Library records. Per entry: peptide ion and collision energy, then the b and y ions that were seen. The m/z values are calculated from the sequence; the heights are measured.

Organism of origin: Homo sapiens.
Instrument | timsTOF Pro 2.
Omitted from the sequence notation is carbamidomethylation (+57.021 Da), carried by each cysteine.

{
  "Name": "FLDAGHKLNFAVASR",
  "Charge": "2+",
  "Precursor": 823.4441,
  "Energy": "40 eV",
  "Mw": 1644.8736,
  "mz_array": [333.188,376.187,432.257,503.294,641.304,650.362,764.405,769.399,877.489,882.483,1005.584,1199.664,1214.632,1313.700],
  "intensity_array": [72,100,63,45,61,25,34,25,71,26,39,11,15,37],
  "label": ["y3","b3","y4","y5","b6","y6","y7","b7","y8","b8","y9","y11","b11","b12"]
}

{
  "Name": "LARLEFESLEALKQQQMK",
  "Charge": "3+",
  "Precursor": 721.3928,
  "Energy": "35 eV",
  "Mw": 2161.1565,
  "mz_array": [278.153,341.230,452.258,454.314,473.753,487.776,534.270,552.298,583.356,594.817,608.840,630.335,662.329,686.877,730.425,790.424,814.954,859.467,878.983,903.508,943.013,946.499,974.545,1008.533,1059.583,1103.588,1188.626,1216.672,1259.663,1372.747,1432.746],
  "intensity_array": [51,36,100,18,30,10,34,45,47,51,37,34,74,18,20,20,20,8,21,19,19,32,37,28,10,39,31,9,18,22,30],
  "label": ["y2","b3","y7 2+","b4","b8 2+","y8 2+","y4","y9 2+","b5","b10 2+","y10 2+","b11 2+","y5","b12 2+","b6","y6","b14 2+","b7","b15 2+","y7","b16 2+","b8","y8","b17 2+","b9","y9","b10","y10","b11","b12","y12"]
}

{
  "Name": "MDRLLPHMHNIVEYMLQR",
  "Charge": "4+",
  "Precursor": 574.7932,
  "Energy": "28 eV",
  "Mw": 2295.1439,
  "mz_array": [303.178,416.262,432.231,497.752,547.302,566.281,623.303,629.344,679.845,710.365,729.379,785.885,793.900,839.408,863.456,938.476,994.496],
  "intensity_array": [69,79,19,9,40,73,48,8,100,44,18,18,19,55,16,79,49],
  "label": ["y2","y3","b7 2+","b8 2+","y4","b9 2+","b10 2+","b5","b11 2+","y5","b12 2+","y12 2+","b13 2+","y6","b7","y7","b8"]
}

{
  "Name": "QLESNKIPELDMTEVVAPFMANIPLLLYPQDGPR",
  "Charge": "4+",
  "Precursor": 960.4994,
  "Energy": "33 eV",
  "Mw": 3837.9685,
  "mz_array": [634.854,691.396,814.895,832.395,913.964,945.479,971.516,1229.603,1268.700,1286.145,1286.669,1585.829],
  "intensity_array": [42,16,100,39,34,16,34,63,79,89,55,16],
  "label": ["y11 2+","y12 2+","b14 2+","y7","b16 2+","y8","y17 2+","b22 2+","y11","b23 2+","y23 2+","b28 2+"]
}

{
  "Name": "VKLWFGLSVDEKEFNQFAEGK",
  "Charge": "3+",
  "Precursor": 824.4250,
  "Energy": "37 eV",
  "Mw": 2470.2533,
  "mz_array": [333.177,527.334,551.282,599.299,663.820,679.341,814.384,899.436,972.971,1066.010,1069.495,1122.552,1145.635,1197.590,1441.659],
  "intensity_array": [25,39,27,12,56,57,30,12,87,100,13,44,13,33,13],
  "label": ["y3","b4","y5","y10 2+","y11 2+","y6","y14 2+","y16 2+","y17 2+","y18 2+","y9","y19 2+","b10","y10","y12"]
}

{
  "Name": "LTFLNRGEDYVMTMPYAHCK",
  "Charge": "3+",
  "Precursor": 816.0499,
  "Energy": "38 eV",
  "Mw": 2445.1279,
  "mz_array": [388.181,515.240,523.767,605.299,654.833,678.303,745.436,775.356,1007.444,1046.526,1138.484,1209.590,1308.658],
  "intensity_array": [71,80,51,100,20,45,49,35,37,94,54,74,77],
  "label": ["y6 2+","y4","b9 2+","b10 2+","b11 2+","y5","b6","y6","y8","b9","y9","b10","b11"]
}